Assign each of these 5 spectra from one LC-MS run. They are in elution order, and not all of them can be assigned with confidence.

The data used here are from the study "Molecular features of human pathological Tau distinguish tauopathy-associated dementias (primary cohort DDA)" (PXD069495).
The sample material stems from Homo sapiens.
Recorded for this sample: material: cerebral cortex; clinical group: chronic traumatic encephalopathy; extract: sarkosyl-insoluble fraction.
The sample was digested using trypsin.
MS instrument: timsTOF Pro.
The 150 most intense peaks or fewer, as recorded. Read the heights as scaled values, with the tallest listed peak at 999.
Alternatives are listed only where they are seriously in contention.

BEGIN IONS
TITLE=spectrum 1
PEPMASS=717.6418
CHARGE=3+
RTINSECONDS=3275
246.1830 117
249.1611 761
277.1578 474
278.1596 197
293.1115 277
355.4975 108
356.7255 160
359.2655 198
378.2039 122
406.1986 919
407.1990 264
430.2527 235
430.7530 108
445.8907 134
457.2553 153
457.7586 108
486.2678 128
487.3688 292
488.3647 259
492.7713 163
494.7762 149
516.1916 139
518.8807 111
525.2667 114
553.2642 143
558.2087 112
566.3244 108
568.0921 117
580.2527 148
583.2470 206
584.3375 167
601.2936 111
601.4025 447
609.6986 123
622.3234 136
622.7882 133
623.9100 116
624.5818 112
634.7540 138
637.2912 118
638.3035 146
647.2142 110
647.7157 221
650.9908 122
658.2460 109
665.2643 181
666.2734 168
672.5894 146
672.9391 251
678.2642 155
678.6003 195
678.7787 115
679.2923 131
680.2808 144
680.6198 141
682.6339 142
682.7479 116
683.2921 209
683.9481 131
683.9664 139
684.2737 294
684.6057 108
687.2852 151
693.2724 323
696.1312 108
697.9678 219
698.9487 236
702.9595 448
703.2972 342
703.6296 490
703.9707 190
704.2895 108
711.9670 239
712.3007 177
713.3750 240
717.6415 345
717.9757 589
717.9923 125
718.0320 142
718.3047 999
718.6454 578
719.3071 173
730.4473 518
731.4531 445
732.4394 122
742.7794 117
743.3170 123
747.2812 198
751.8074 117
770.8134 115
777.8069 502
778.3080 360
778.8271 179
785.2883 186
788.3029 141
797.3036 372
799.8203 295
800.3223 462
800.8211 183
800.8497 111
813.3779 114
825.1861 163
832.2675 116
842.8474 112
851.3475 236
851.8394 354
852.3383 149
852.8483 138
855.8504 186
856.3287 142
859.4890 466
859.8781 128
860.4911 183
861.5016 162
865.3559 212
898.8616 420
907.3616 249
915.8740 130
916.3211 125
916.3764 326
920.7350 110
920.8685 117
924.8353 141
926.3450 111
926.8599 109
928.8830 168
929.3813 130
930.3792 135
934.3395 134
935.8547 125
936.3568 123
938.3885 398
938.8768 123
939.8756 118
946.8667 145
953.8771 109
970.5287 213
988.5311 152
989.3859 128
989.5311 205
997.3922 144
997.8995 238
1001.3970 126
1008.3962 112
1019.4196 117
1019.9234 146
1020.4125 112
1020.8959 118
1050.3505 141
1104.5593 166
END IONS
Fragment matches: 246.1830: y2 +VK, 359.2655: y3 +L, 487.3688: y4 +K, 601.4025: y5 +N, 730.4473: y6 +E, 859.4890: y7 +E, 430.2527: y7++, 988.5311: y8 +E, 494.7762: y8++, 799.8203: y13++, 1019.4196: y16++ +YEF, 277.1578: b2 +IY, 406.1986: b3 +E, 553.2642: b4 +F, 832.2675: b6 +PE[+52.9115], 356.7255: y6-H2O++, 970.5287: y8-H2O, 601.2936: y10-NH3++, 742.7794: y12-NH3++, 928.8830: y15-H2O++, 249.1611: a2, 378.2039: a3, 711.9670: precursor-NH3+++, 717.6415: precursor+++, 278.1596: b2 M+1, 407.1990: b3 M+1, 430.7530: y7++ M+1, 712.3007: precursor-NH3+++ M+1, 717.9757: precursor+++ M+1, 718.3047: precursor+++ M+2, 718.6454: precursor+++ M+3, 731.4531: y6 M+1, 800.3223: y13++ M+1, 800.8211: y13++ M+2, 860.4911: y7 M+1, 861.5016: y7 M+2, 929.3813: y15-H2O++ M+1, 1019.9234: y16++ M+1
What it could be: {"IYEFPETDDEEENKLVK, carrying an iron(III) ion in place of three protons (+52.911 Da) at an undetermined site": 0.90}
Protein: Septin-7 (SEPTIN7, Q16181) | Location: 222-238

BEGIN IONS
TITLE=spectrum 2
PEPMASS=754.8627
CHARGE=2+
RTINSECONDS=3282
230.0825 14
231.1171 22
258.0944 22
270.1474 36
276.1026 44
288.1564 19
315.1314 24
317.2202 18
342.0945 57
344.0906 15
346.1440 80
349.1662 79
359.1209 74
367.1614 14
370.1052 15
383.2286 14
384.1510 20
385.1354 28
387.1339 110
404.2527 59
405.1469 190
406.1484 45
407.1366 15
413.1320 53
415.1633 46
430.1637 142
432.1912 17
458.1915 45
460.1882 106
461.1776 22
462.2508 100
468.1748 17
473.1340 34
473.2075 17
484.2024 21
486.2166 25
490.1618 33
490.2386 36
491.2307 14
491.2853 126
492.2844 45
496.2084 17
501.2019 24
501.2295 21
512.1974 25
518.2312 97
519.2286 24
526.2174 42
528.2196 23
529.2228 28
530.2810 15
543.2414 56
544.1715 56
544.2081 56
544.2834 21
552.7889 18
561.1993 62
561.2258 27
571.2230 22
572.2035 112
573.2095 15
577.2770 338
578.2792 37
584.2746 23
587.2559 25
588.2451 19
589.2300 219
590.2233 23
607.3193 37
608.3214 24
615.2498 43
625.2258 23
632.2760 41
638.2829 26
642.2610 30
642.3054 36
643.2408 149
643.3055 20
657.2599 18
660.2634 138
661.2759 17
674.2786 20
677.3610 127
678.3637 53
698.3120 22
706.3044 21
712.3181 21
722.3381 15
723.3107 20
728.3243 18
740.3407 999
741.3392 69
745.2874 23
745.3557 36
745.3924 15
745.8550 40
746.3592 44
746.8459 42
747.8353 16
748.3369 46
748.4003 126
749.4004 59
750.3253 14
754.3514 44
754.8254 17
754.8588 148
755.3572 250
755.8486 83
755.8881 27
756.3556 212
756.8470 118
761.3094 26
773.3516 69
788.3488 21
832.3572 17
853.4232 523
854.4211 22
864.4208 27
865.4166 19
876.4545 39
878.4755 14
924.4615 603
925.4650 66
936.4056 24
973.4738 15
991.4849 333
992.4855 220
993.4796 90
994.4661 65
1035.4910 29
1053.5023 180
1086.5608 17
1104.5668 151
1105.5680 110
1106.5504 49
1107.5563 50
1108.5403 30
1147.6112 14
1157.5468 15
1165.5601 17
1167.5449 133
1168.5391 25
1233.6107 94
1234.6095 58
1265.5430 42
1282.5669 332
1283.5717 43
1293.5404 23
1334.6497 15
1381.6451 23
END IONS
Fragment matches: 317.2202: y3 +LGK, 404.2527: y4 +S, 491.2853: y5 +S, 677.3610: y6 +W, 748.4003: y7 +A, 876.4545: y8 +Q, 991.4849: y9 +N[+0.9840], 1104.5668: y10 +L, 552.7889: y10++, 1233.6107: y11 +E, 1334.6497: y12 +T, 276.1026: b2 +C[+71.0371]T, 405.1469: b3 +E, 518.2312: b4 +L, 761.3094: b6 +N[+0.9840]Q, 832.3572: b7 +A, 973.4738: y9-H2O, 1086.5608: y10-H2O, 544.2834: y10-NH3++, 258.0944: b2-H2O, 387.1339: b3-H2O, 615.2498: b5-H2O, 745.8550: precursor-H2O++, 746.3592: precursor-NH3++, 754.8588: precursor++, 270.1474: int(SSL-H2O), 288.1564: int(SSL), 315.1314: int(N[+0.9840]QA), 432.1912: int(AWSS), 486.2166: int(ELN[+0.9840]Q), 406.1484: b3 M+1, 492.2844: y5 M+1, 678.3637: y6 M+1, 749.4004: y7 M+1, 755.3572: precursor++ M+1, 992.4855: y9 M+1, 1105.5680: y10 M+1, 1234.6095: y11 M+1
What it could be: {"C[+71.0371]TELN[+0.9840]QAWSSLGK": 0.55, "C[+71.0371]TELNQ[+0.9840]AWSSLGK": 0.45}
Same sequence; the site is what is uncertain.
Protein: Spectrin alpha chain, non-erythrocytic 1 (SPTAN1, Q13813) | Location: 1314-1326

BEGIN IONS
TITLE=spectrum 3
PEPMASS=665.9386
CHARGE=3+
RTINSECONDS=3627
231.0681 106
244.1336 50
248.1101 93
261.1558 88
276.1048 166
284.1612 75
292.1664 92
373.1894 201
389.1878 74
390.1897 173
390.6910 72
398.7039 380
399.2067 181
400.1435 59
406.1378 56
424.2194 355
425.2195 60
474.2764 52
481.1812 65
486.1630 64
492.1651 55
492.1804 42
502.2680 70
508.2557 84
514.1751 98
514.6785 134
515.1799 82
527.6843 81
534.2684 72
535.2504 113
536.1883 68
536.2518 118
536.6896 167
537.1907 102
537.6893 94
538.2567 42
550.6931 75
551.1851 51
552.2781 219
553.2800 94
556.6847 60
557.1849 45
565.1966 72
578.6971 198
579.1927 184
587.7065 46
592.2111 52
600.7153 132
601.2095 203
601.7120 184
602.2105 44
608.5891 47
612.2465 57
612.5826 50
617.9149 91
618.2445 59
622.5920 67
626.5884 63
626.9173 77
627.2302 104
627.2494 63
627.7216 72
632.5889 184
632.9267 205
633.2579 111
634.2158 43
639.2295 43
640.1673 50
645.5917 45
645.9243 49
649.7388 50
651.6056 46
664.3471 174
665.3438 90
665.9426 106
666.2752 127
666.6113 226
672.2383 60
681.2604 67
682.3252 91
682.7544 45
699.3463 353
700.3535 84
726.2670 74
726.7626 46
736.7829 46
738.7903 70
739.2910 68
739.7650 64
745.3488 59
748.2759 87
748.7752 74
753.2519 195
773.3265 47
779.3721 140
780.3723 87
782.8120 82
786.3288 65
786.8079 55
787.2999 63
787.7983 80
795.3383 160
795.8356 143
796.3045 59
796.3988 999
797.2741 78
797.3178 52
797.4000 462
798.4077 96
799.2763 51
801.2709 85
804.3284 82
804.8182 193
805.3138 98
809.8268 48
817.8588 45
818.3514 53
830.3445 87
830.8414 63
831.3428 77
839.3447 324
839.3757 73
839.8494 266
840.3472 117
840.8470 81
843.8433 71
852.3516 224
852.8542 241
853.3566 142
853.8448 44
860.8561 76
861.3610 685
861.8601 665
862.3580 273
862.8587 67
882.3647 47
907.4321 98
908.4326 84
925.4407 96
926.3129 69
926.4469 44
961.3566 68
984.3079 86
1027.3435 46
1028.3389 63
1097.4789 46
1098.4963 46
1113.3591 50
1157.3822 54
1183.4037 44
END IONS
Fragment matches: 261.1558: y2 +KN, 424.2194: y3 +Y, 552.2781: y4 +Q, 699.3463: y5 +F, 796.3988: y6 +P, 398.7039: y6++, 925.4407: y7 +E, 860.8561: y14++, 276.1048: b2 +TC[+71.0371], 389.1878: b3 +L, 502.2680: b4 +L, 534.2684: y4-H2O, 535.2504: y4-NH3, 682.3252: y5-NH3, 779.3721: y6-NH3, 390.1897: y6-NH3++, 907.4321: y7-H2O, 474.2764: a4, 373.1894: int(PFQ), 536.2518: int(PFQY), 664.3471: int(PFQYK), 390.6910: y6-NH3++ M+1, 399.2067: y6++ M+1, 425.2195: y3 M+1, 553.2800: y4 M+1, 700.3535: y5 M+1, 780.3723: y6-NH3 M+1, 797.4000: y6 M+1, 798.4077: y6 M+2, 908.4326: y7-H2O M+1, 926.4469: y7 M+1
What it could be: {"TC[+71.0371]LLNETGDEPFQYKN + an iron(III) ion in place of three protons (+52.911 Da) (site open)": 0.90}
Protein: Glutamine synthetase (GLUL, P15104) | Location: 358-373

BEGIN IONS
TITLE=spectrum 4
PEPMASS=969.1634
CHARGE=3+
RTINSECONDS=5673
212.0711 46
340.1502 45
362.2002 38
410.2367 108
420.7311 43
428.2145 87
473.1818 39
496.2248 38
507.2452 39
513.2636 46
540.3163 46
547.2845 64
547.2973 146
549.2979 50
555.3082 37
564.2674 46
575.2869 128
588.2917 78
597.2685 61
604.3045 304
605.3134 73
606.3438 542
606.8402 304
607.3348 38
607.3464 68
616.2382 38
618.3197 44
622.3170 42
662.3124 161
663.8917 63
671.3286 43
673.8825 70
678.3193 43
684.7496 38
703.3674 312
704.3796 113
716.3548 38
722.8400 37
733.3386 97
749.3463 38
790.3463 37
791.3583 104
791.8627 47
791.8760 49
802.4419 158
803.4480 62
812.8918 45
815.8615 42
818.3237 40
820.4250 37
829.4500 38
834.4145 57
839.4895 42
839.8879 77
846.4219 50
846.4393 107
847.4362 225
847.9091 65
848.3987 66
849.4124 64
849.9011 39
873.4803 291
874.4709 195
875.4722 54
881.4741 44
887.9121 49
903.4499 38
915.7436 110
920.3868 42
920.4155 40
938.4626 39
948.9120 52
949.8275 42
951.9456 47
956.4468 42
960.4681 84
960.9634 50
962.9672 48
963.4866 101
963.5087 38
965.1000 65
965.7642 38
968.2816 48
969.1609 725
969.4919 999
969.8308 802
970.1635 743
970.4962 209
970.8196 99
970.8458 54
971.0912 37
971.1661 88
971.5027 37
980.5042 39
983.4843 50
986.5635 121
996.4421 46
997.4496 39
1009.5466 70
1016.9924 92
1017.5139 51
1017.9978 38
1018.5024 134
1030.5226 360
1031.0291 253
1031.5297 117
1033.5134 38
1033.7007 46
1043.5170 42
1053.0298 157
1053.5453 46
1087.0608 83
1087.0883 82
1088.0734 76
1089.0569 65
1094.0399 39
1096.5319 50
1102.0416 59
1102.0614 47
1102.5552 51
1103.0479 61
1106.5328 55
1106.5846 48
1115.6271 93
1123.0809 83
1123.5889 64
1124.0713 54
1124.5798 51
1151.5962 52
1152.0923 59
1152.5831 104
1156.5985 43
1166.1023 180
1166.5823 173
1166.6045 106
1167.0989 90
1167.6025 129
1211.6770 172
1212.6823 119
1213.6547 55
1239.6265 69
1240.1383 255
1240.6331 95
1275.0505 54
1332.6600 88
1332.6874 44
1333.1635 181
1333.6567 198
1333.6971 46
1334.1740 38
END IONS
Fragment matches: 362.2002: y4, 547.2845: y6 +GQ, 604.3045: y7 +G, 703.3674: y8 +V, 802.4419: y9 +V, 873.4803: y10 +A, 986.5635: y11 +I, 1211.6770: y13 +PQ, 606.3438: y13++, 1030.5226: y21++, 1087.0608: y22++ +I, 1166.1023: y24++ +SA, 1239.6265: y25++ +F, 1332.6600: y27++ +DA, 428.2145: b4, 575.2869: b5 +F, 662.3124: b6 +S, 733.3386: b7 +A, 846.4393: b8 +I, 903.4499: b9 +G, 549.2979: y12-NH3++, 340.1502: b3-NH3, 963.4866: precursor-NH3+++, 969.1609: precursor+++, 410.2367: int(PQIA), 605.3134: y7 M+1, 606.8402: y13++ M+1, 607.3464: y13++ M+2, 803.4480: y9 M+1, 969.4919: precursor+++ M+1, 969.8308: precursor+++ M+2, 970.1635: precursor+++ M+3, 1031.0291: y21++ M+1, 1031.5297: y21++ M+2, 1166.6045: y24++ M+1, 1167.0989: y24++ M+2, 1167.6025: y24++ M+3, 1212.6823: y13 M+1, 1333.1635: y27++ M+1, 1333.6567: y27++ M+2
What it could be: {"LQDAFSAIGQNADLDLPQIAVVGGQSAGK plus a sodium ion in place of a proton (+21.982 Da), site not determined": 0.40, "something unlisted": 0.60}

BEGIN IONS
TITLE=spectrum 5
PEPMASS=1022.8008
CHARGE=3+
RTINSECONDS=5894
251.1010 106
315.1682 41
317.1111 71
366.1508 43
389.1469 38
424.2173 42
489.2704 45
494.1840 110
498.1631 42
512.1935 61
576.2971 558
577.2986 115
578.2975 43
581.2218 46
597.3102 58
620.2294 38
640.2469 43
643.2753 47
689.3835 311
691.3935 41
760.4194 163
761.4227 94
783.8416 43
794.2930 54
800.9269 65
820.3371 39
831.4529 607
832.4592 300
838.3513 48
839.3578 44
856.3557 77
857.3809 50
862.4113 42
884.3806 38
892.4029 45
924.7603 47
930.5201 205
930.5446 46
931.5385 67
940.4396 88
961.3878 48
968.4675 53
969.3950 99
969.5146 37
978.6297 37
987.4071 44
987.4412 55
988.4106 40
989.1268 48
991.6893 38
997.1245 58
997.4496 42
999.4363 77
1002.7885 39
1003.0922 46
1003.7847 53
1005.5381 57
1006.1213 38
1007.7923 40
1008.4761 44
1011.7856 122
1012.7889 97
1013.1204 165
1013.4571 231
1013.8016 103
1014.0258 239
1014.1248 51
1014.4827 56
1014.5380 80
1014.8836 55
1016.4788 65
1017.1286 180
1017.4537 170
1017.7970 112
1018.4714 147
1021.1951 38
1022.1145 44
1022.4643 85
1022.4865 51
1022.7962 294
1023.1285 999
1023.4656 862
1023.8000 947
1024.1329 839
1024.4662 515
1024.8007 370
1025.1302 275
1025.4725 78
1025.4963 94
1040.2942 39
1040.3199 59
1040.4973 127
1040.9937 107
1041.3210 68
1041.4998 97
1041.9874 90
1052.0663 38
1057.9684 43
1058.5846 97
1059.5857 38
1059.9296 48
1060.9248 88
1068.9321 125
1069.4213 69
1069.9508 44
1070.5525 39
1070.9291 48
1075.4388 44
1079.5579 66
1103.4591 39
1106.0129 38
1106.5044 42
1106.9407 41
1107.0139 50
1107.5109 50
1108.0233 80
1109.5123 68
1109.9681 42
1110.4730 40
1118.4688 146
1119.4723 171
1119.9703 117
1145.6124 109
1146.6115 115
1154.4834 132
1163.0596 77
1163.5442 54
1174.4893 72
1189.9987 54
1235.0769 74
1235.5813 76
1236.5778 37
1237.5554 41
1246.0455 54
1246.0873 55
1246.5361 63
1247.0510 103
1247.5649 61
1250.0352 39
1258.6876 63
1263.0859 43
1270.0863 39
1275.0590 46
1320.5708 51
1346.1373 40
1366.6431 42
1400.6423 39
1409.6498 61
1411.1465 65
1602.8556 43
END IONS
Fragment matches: 489.2704: y4, 576.2971: y5 +S, 689.3835: y6 +I, 760.4194: y7 +A, 831.4529: y8 +A, 930.5201: y9 +V, 1058.5846: y10 +Q, 1145.6124: y11 +S, 1258.6876: y12 +L, 800.9269: y15++ +NLD, 1040.4973: y19++, 1106.0129: y20++ +M, 251.1010: b2 +SY, 512.1935: b5 +SSS, 856.3557: b9, 987.4071: b10 +M, 494.1840: b5-H2O, 581.2218: b6-H2O, 838.3513: b9-H2O, 969.3950: b10-H2O, 1017.1286: precursor-NH3+++, 1022.7962: precursor+++, 317.1111: int(SND), 577.2986: y5 M+1, 578.2975: y5 M+2, 761.4227: y7 M+1, 832.4592: y8 M+1, 839.3578: b9-H2O M+1, 988.4106: b10 M+1, 1023.1285: precursor+++ M+1, 1023.4656: precursor+++ M+2, 1023.8000: precursor+++ M+3, 1040.9937: y19++ M+1, 1041.4998: y19++ M+2, 1059.5857: y10 M+1, 1146.6115: y11 M+1
What it could be: {"SYSSSSGSLMPSLENLDLSQVAAISNDLK and an iron(III) ion in place of three protons (+52.911 Da), position not fixed by the fragments": 0.90}
Protein: Neurofilament light polypeptide (NEFL, P07196) | Location: 56-84